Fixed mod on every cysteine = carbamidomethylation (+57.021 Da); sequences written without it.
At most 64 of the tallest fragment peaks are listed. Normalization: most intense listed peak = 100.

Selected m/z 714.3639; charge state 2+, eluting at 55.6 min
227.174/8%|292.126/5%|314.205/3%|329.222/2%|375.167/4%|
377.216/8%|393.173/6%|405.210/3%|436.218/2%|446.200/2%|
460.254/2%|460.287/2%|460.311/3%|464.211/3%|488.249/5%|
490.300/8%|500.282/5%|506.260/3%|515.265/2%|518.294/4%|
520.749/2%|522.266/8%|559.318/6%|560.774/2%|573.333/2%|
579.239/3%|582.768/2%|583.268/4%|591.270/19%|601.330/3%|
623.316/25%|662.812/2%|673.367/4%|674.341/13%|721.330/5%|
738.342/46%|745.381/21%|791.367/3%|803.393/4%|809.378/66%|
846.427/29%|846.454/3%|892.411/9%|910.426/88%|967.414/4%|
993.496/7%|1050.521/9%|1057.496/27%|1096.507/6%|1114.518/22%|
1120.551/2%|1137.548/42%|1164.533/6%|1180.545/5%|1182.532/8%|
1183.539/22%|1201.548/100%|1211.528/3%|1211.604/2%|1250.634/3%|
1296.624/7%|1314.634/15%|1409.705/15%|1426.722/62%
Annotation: 522.266 is y4; 623.316 is y5; 738.342 is y6; 809.378 is y7; 910.426 is y8; 1057.496 is y9; 1114.518 is y10; 1201.548 is y11; 1314.634 is y12; 227.174 is b2; 314.205 is b3; 518.294 is b5; 993.496 is b10; 559.318 is y5-CH4SO; 674.341 is y6-CH4SO; 745.381 is y7-CH4SO; 791.367 is y7-H2O; 846.427 is y8-CH4SO; 892.411 is y8-H2O; 1050.521 is y10-CH4SO; 1096.507 is y10-H2O; 1137.548 is y11-CH4SO; 1183.539 is y11-H2O; 1250.634 is y12-CH4SO; 1296.624 is y12-H2O; 500.282 is b5-H2O; 601.330 is b6-H2O; 490.300 is a5; 292.126 is internal-SGF; 393.173 is internal-SGFT; 405.210 is internal-LSGF
Peptide call: LLSGFTADTSM(+15.99)LR
Estimated probability: 50%
Alternatives: ILSGFTADTSM(+15.99)LR [50%]
Observed mass: 1426.713 Da

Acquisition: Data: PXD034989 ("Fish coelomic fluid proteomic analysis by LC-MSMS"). Enzyme used for proteolysis: trypsin. The measurements were made on timsTOF Pro.